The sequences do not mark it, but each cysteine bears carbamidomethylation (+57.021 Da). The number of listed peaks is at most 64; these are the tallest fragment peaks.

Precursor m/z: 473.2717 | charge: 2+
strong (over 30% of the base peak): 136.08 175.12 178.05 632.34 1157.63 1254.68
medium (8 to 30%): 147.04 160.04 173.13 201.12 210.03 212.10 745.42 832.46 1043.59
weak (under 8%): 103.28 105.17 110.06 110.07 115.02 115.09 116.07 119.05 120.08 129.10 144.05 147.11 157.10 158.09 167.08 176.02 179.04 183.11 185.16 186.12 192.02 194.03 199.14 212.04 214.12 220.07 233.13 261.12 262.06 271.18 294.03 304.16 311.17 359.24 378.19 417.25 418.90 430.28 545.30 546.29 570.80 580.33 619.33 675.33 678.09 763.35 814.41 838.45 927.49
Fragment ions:
175.12,y1 +R
359.24,y3 +AL
430.28,y4 +A
545.30,y5 +D
632.34,y6 +S
745.42,y7 +I
832.46,y8 +S
201.12,b2 +LS
158.09,y1-NH3
271.18,y2-NH3
183.11,b2-H2O
173.13,a2
Top candidate: LSISDAALR
Posterior probability: 99%
PTMs: none; Chemical formula: C40H72N12O14; Bonds covered: 7 of 8; Observed mass: 944.529 Da; Residues whose order the peaks leave open: A7-L8

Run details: Enzyme: trypsin. Instrument used: Orbitrap Fusion. These are deconvoluted peaks, so an ion of higher charge, the precursor included, can appear at its 1+ m/z.